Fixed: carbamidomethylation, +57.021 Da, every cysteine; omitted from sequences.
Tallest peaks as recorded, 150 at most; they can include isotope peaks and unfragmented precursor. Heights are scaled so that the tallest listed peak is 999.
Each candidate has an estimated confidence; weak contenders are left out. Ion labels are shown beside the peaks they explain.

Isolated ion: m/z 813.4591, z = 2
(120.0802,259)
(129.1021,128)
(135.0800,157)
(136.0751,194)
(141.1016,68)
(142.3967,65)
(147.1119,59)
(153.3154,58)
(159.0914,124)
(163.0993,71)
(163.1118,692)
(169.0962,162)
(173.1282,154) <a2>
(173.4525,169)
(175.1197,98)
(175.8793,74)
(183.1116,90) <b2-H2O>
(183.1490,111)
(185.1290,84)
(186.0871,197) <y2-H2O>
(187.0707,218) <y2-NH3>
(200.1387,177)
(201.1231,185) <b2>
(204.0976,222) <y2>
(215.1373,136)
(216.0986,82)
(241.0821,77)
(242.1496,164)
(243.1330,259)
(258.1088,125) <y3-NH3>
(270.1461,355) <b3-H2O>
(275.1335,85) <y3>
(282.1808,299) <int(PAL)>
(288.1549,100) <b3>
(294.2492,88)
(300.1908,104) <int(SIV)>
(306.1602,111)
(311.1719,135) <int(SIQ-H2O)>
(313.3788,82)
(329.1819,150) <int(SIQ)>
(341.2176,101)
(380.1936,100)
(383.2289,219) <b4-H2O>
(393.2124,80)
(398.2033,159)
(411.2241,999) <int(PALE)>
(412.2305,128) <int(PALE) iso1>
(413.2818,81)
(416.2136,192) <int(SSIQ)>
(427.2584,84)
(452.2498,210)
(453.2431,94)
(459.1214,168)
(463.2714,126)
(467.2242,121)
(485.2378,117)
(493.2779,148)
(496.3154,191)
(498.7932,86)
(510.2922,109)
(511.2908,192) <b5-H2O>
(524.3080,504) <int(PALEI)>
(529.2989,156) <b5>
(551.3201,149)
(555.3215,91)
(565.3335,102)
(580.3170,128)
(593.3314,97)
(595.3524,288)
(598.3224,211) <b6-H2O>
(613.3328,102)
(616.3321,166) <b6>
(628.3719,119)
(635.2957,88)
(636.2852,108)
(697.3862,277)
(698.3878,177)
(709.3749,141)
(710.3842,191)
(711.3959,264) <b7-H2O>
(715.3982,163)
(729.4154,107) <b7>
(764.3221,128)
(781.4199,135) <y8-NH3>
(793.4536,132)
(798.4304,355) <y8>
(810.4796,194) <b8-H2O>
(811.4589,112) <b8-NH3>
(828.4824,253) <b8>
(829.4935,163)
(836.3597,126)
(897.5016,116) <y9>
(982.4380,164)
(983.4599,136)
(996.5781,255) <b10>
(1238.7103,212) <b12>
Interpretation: ISSIQSIVPALEIANA
Est. probability: 99%
Molecular formula: C72H124N18O24; Calculated mass: 1624.9036 Da; Precursor mass error: +0.0 ppm; Protein match: 60 kDa heat shock protein, mitochondrial (HSPD1, P10809); Location: 251-266; Organism: Homo sapiens

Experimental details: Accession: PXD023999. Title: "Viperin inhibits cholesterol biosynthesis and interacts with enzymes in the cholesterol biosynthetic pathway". Organism of origin: Homo sapiens. The sample: strain: HEK293T; material: cells; genotype: 3x-FLAG empty vector; treatment: anti-FLAG pull-down; extract: anti-FLAG immunoprecipitation. The digesting enzyme was trypsin. For these measurements the instrument was Orbitrap Fusion and fragmentation was done by HCD.